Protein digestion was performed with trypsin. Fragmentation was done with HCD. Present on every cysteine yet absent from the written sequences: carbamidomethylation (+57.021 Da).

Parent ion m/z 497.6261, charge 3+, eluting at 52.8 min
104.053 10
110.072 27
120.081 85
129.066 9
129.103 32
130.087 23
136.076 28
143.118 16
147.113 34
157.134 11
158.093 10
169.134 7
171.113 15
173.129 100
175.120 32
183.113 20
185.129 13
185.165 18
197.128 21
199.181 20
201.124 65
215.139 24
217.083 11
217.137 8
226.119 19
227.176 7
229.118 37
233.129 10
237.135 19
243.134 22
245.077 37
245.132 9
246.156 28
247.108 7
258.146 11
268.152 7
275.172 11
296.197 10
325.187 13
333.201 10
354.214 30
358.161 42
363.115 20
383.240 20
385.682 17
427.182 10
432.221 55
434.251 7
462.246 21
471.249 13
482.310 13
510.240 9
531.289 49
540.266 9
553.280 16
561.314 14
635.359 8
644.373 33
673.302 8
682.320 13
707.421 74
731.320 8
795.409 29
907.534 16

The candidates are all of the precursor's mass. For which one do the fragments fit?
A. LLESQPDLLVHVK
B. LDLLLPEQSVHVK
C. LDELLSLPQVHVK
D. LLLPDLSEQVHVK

Pick C, LDELLSLPQVHVK. Matched b and y ions by option: 4 for A, 5 for B, 9 for C and 4 for D.

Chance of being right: 99%
Labelled peaks: 147.11 = y1+, 383.24 = y3+, 482.31 = y4+, 707.42 = y6+, 354.21 = y6++, 907.53 = y8+, 229.12 = b2+, 358.16 = b3+, 471.25 = b4+, 129.10 = y1-H2O+, 130.09 = y1-NH3+, 201.12 = a2+, 325.19 = PQV internal, 462.25 = PQVH internal, 561.31 = PQVHV internal, 110.07 = immonium H